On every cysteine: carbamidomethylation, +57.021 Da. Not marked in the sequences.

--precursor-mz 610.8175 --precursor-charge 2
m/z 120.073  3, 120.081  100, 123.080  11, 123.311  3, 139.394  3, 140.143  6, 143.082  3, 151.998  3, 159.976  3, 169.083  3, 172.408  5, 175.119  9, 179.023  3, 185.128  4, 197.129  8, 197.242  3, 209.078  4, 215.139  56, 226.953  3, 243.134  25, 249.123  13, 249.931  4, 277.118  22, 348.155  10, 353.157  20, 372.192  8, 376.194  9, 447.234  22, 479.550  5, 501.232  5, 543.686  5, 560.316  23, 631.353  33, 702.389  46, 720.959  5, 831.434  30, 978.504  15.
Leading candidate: ELFEAAIANSR [99%]
Mods: none; Matched intensity: 82%; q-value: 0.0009; Protein: ATP-binding region, ATPase-like (SEM0037, Q79N42); Residues: 505-515; Protein's organism: Synechococcus elongatus; Precursor neutral mass: 1219.620 Da; Order not shown by the fragments: E1-L2, N9-S10
Peak identities:
m/z 175.12: y1
m/z 376.19: y3
m/z 447.23: y4
m/z 560.32: y5
m/z 631.35: y6
m/z 702.39: y7
m/z 831.43: y8
m/z 978.50: y9
m/z 243.13: b2
m/z 372.19: b3-H2O
m/z 501.23: b4-H2O
m/z 215.14: a2
m/z 143.08: AA internal
m/z 185.13: AI internal
m/z 249.12: FE-CO internal
m/z 277.12: FE internal
m/z 348.16: FEA internal
m/z 120.08: imm. F

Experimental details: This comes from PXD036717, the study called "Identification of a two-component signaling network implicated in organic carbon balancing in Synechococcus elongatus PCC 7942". Sample source (organism): Synechococcus elongatus PCC 7942 = FACHB-805. Recorded for this sample: strain: PCC 7942; material: cells; genotype: sucrose export strain (CscB-SPS); extract: streptavidin-enriched biotinylated proteins; comparison: ManS-APEX2 bait versus parent strain without fusion. The peptides result from digestion with trypsin. Acquired on Q Exactive. Charge deconvolution was applied to those fragments whose charge was readable.